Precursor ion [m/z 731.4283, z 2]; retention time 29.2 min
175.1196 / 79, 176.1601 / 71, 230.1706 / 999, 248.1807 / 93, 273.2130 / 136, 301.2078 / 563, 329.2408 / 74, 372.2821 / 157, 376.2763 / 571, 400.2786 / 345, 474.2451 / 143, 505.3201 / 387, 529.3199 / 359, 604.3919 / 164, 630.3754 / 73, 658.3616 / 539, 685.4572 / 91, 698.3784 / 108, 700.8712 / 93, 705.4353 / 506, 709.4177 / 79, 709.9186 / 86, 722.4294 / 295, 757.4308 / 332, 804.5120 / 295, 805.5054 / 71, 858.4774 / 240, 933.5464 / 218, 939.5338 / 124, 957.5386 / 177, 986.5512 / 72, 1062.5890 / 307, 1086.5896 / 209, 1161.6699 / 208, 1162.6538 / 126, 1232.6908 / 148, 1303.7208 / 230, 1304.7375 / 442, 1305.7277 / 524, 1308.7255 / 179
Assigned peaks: y1 376.2763; y2 505.3201; y3 604.3919; y4 705.4353; y5 804.5120; y6 933.5464; y7 1062.5890; b1 301.2078; b2 400.2786; b3 529.3199; b4 658.3616; b5 757.4308; b6 858.4774; b7 957.5386; b8 1086.5896; b7-H2O 939.5338; a1 273.2130; a2 372.2821; precursor-H2O++ 722.4294; whole tag 230.1706
Matches:
- (+229.16)-AVEEVTVEK(+229.16) - 0.99
Modified residues: a TMT 6/10/11-plex tag on the N-terminus and a TMT 6/10/11-plex tag on K9
Theoretical neutral mass: 1460.8492 Da
Mass error: -4.9 ppm
Matched intensity: 70%
Bonds covered: 8 of 8
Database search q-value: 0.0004
Source protein: Tight junction protein 1 (Tjp1, P39447)
Protein positions: 366-374
Protein's organism: Mus musculus
Measured neutral mass: 1460.842 Da

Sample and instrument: The sample is from Mus musculus. Brain proteins digested, TMT-labelled, pooled, high-pH reversed-phase fractionated; LC-MS/MS on Q Exactive. Experimental condition: material: brain; tmt mix: wobbler and wild type; fraction: 5. Digest: trypsin. The experiment used Q Exactive as its mass spectrometer.